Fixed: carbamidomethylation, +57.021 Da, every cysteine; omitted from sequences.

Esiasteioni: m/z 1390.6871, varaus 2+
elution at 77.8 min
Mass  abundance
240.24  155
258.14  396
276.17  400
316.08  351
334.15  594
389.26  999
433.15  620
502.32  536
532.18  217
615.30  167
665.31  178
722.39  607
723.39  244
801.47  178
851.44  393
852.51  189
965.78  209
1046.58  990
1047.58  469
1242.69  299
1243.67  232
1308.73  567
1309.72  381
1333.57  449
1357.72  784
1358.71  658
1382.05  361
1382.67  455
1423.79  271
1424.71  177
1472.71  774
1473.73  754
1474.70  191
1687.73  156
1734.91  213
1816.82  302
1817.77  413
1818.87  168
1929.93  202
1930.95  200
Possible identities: {"DSMVVTWARPVDDGGTEIEGYILEK": "90%"}
Modified residues: none
Elemental formula: C122H190N30O42S
Theoretical neutral mass: 2779.3375 Da
Precursor mass error: +8.0 ppm
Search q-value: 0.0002
Protein's organism: Homo sapiens
Measured neutral mass: 2779.360 Da
Order not fixed by the main ion series: S2-M3, T6-R9, P10-V11, G14-T16, E24-K25
Fragment matches: 258.14 y2-H2O, 276.17 y2, 316.08 b3-H2O, 334.15 b3, 389.26 y3, 433.15 b4, 502.32 y4, 532.18 b5, 615.30 b6-H2O, 665.31 y5, 722.39 y6, 723.39 y6 iso1, 801.47 b7-H2O, 851.44 y7, 852.51 y7 iso1, 965.78 b18^2, 1046.58 b9, 1047.58 b9 iso1, 1242.69 b11, 1243.67 b11 iso1, 1308.73 y12, 1309.72 y12 iso1, 1333.57 y24^2, 1357.72 b12, 1358.71 b12 iso1, 1382.05 precursor-H2O^2, 1423.79 y13, 1424.71 y13 iso1, 1472.71 b13, 1473.73 b13 iso1, 1687.73 b16, 1734.91 y16, 1816.82 b17, 1817.77 b17 iso1, 1929.93 b18, 1930.95 b18 iso1

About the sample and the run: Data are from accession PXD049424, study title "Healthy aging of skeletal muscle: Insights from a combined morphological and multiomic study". The sample originates from Homo sapiens. Cryosections lysed in SDS buffer with sonication, reduced (TCEP), alkylated (IAA), S-Trap trypsin digestion; nano-LC C18 120 min gradient, DIA acquisition on Orbitrap with iRT standards; MaxQuant library-based LFQ. Protease used: trypsin. The fragmentation method was HCD, and the measurements were made on Orbitrap Fusion Lumos. Fragment m/z values are accurate only to about 0.5.